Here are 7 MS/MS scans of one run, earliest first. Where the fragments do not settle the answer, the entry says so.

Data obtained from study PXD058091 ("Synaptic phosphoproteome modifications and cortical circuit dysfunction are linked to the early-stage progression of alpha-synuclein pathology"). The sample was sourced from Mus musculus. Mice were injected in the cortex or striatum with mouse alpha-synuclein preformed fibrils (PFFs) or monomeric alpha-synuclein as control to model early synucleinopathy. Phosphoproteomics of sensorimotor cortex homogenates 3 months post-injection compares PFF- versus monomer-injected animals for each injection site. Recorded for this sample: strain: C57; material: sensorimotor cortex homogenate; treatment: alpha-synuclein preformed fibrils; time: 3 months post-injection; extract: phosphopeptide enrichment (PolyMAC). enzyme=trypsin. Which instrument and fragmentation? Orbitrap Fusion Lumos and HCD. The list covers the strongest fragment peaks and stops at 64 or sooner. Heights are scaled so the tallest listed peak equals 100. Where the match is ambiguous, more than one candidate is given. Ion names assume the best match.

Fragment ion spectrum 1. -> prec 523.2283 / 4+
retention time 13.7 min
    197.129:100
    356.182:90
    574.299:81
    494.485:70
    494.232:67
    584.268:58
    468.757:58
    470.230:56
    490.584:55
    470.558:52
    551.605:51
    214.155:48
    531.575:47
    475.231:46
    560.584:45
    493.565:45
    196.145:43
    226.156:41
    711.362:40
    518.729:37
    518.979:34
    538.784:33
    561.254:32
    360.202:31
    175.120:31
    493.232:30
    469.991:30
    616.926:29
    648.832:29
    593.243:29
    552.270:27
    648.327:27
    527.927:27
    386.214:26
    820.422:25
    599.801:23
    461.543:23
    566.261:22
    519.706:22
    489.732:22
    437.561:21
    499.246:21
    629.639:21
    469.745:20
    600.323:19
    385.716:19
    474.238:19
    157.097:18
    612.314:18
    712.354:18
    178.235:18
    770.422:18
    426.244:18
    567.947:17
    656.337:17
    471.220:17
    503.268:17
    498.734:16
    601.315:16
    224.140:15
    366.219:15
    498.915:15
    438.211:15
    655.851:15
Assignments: 175.120 y_1 +R, 360.202 y_3 +AN, 475.231 y_4 +D, 574.299 y_5 +V, 711.362 y_6 +H, 356.182 y_6(2+), 468.757 y_8(2+) +PK, 470.230 y_12(3+), 593.243 y_15(3+) +SDS(ph), 616.926 y_16(3+) +A, 503.268 y_9-98(2+), 538.784 y_10-98(2+), 655.851 y_12-98(2+), 224.140 b_2-18, 584.268 b_6-98, 214.155 a_2, 498.734 p-98(4+), 518.729 p-18(4+), 518.979 p-17(4+)
Putative IDs:
- QIASDS(ph)PHAS(ph)PKHVDANR (0.75)
- QIAS(ph)DSPHAS(ph)PKHVDANR (0.20)

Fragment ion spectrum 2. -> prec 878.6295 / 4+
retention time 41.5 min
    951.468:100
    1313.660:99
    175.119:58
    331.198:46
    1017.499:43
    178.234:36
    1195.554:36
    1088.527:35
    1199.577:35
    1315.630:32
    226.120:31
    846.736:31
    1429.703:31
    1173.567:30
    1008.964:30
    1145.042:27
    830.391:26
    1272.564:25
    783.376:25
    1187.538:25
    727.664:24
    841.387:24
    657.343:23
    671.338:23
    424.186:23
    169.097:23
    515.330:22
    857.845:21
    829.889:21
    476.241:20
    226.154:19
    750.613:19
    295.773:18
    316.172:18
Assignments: 175.119 y_1 +R, 515.330 y_4 +ILN, 1017.499 y_8, 1088.527 y_9 +A, 1313.660 y_11 +PK, 657.343 y_11(2+), 951.468 y_16(2+), 1008.964 y_17(2+) +D, 1145.042 y_20(2+) +GSQ, 1195.554 y_21(2+) +T, 830.391 y_22(3+) +V, 1199.577 y_10-17, 424.186 b_4-98, 226.154 int. KP
Putative IDs:
- (pyro)-QKS(ph)DAEEDGVTGSQDEEDSKPKAEEDEILNR (0.85)
Modifications: cyclisation to pyroglutamate on the N-terminus and phosphorylation on S3 | Formula: C138H220N39O66P | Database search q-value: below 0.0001

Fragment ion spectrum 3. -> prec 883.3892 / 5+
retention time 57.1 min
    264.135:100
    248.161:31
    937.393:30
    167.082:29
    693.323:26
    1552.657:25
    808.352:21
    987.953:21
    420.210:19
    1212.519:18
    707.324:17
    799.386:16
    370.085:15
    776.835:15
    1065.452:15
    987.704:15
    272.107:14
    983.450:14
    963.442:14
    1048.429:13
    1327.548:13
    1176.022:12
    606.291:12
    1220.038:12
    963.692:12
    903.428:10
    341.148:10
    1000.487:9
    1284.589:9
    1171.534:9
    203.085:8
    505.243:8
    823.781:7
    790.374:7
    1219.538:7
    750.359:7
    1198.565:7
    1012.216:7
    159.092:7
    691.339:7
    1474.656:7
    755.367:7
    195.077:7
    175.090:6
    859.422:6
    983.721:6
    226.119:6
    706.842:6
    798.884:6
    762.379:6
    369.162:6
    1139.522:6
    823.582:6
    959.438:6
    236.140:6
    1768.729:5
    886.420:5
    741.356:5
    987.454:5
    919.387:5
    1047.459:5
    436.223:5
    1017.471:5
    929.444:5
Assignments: 248.161 y_2 +TK, 420.210 y_4 +GD, 606.291 y_5 +W, 693.323 y_6 +S, 808.352 y_7 +D, 937.393 y_8 +E, 1065.452 y_9 +Q, 1212.519 y_10 +F, 1327.548 y_11 +D, 1552.657 y_13 +PQ, 776.835 y_13(2+), 1768.729 y_15 +SE, 1176.022 y_20(2+), 1219.538 y_21(2+) +S, 203.085 b_2 +MA, 370.085 b_3 +S(ph), 919.387 y_8-18, 1048.429 y_9-17, 272.107 b_3-98, 369.162 b_4-98, 707.324 b_8-98, 175.090 a_2, 226.119 int. PQ, 341.148 int. PQD, 436.223 int. PPPSG, 159.092 imm W, 1220.038 y_21(2+) isotope
Putative IDs:
- MAS(ph)PPPSGPPSAAHTPFHQSPVEEKSEPQDFQEDSWGDTK (0.85)
Modifications: phosphorylation on S3 | Formula: C189H275N50O69PS

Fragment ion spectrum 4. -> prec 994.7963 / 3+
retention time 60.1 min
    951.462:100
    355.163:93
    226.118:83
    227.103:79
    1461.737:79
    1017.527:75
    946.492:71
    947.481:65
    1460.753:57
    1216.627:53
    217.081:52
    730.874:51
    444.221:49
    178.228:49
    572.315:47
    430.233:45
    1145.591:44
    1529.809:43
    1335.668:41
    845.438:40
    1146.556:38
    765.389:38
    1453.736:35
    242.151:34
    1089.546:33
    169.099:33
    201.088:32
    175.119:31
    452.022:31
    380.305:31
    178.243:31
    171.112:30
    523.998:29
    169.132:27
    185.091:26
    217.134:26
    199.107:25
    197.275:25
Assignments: 572.315 y_5, 845.438 y_8 +SSV, 946.492 y_9 +T, 1017.527 y_10 +A, 1145.591 y_11 +Q, 1216.627 y_12 +A, 1460.753 y_14 +PF, 730.874 y_14(2+), 217.081 b_2 +SE, 355.163 int. EQP, 444.221 int. QPFA
Putative IDs:
- SEPVKEEGS(ph)ELEQPFAQATSSVGPDRK (0.85)
Modifications: phosphorylation on S9 | Formula: C123H197N34O50P | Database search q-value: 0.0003

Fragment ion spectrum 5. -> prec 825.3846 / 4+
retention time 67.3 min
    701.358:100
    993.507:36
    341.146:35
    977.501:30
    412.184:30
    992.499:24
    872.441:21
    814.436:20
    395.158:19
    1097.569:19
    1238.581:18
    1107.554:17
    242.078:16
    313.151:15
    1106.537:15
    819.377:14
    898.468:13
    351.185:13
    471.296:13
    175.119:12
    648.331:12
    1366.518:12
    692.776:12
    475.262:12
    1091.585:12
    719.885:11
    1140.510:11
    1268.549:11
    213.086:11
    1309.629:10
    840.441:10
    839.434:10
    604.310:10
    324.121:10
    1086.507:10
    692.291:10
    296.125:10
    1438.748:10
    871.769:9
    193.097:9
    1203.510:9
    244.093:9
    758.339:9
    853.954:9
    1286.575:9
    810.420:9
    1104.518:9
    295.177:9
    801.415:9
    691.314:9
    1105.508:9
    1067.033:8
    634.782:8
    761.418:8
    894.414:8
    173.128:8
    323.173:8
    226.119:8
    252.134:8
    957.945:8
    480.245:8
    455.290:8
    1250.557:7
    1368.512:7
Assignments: 175.119 y_1 +R, 1268.549 y_14, 634.782 y_14(2+), 692.291 y_15(2+) +D, 1286.575 b_11, 810.420 y_10-98, 1250.557 y_14-18, 323.173 b_5-18(2+)
Putative IDs:
- (ac)-RNRHGSGTAC(cam)FLFVGRGDM(ox)AAAPAAAGAGAS(ph)R (0.60)

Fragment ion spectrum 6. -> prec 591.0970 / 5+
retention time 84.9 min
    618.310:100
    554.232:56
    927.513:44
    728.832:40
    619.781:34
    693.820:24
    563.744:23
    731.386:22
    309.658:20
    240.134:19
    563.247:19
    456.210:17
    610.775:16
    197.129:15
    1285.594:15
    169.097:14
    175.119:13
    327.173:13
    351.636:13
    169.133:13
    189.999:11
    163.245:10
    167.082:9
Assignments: 618.310 y_6, 309.658 y_6(2+), 731.386 y_7 +I, 927.513 y_9 +PV, 619.781 b_11(2+), 728.832 b_13(2+) +FA, 554.232 b_10-18(2+), 610.775 b_11-18(2+), 169.097 int. PA, 169.133 int. PV-28, 197.129 int. PV, 240.134 int. PAA, 456.210 int. PAASE
Putative IDs:
- RRGSGS(ph)VDETLFALPAASEPVIPSSAEK (0.25)
- RRGS(ph)GSVDETLFALPAASEPVIPSSAEK (0.25)
- RRGSGSVDET(ph)LFALPAASEPVIPSSAEK (0.05)

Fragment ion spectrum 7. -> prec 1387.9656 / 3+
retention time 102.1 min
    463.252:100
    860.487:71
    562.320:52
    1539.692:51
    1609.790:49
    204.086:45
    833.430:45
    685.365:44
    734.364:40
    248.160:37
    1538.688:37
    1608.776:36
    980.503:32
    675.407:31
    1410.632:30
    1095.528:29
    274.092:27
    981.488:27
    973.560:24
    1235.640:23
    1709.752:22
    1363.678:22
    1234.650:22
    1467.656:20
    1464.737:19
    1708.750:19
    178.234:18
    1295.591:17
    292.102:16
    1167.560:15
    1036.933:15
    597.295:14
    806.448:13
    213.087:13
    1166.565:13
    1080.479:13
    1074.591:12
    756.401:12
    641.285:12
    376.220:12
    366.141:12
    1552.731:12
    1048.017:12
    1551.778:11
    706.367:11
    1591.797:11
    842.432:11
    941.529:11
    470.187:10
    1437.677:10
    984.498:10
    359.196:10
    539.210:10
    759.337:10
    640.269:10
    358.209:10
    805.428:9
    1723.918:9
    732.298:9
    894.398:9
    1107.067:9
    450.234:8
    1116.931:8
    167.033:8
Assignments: 248.160 y_2 +TK, 376.220 y_3 +Q, 463.252 y_4 +S, 562.320 y_5 +V, 675.407 y_6 +I, 860.487 y_8 +GQ, 973.560 y_9 +L, 1234.650 y_11 +C(cam)T, 1363.678 y_12 +E, 1464.737 y_13 +T, 1551.778 y_14 +S, 1608.776 y_15 +G, 450.234 b_4, 597.295 b_5 +F, 734.364 b_6 +H, 833.430 b_7 +V, 980.503 b_8 +F, 1095.528 b_9 +D, 1166.565 b_10 +A, 1295.591 b_11 +E, 1410.632 b_12 +D, 1467.656 b_13 +G, 1538.688 b_14 +A, 358.209 y_3-18, 359.196 y_3-17, 1708.750 b_16-98, 706.367 a_6, 1167.560 b_10 isotope, 1539.692 b_14 isotope, 1609.790 y_15 isotope, 1709.752 b_16-98 isotope
Putative IDs:
- (pyro)-QPLQFHVFDAEDGATS(ph)PSSDTFLGSTEC(cam)TLGQIVSQTK (0.45)
- (pyro)-QPLQFHVFDAEDGATSPSS(ph)DTFLGSTEC(cam)TLGQIVSQTK (0.20)
- (pyro)-QPLQFHVFDAEDGATSPS(ph)SDTFLGSTEC(cam)TLGQIVSQTK (0.15)
- (pyro)-QPLQFHVFDAEDGATSPSSDT(ph)FLGSTEC(cam)TLGQIVSQTK (0.10)